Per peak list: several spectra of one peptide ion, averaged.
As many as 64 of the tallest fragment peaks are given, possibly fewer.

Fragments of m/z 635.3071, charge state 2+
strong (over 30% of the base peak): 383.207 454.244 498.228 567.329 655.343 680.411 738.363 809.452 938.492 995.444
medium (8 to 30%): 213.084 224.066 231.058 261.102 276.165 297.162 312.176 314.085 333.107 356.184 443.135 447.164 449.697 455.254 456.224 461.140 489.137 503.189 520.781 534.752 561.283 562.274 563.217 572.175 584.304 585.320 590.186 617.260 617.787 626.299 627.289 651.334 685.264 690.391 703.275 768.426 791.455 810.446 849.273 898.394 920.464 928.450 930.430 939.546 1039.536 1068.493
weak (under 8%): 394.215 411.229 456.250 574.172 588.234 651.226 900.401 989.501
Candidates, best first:
1. DDTEELLAAHR, 99%
PTMs: none; Elemental formula: C52H84N16O21; Share of listed intensity explained: 47%; Bonds covered: 8 of 10; Protein match: TRIBOA-glucoside O-methyltransferase BX7 (BX7, B1P123); Residues: 10-20
Fragment ions: 312.176 y2 | 383.207 y3 | 454.244 y4 | 567.329 y5 | 680.411 y6 | 809.452 y7 | 938.492 y8 | 1039.536 y9 | 231.058 b2 | 461.140 b4 | 590.186 b5 | 703.275 b6 | 443.135 b4-H2O | 572.175 b5-H2O | 685.264 b6-H2O | 626.299 precursor-H2O^2+ | 455.254 y4 isotope | 810.446 y7 isotope

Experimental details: The sample under study is from Zea mays. Fragmentation type: CID.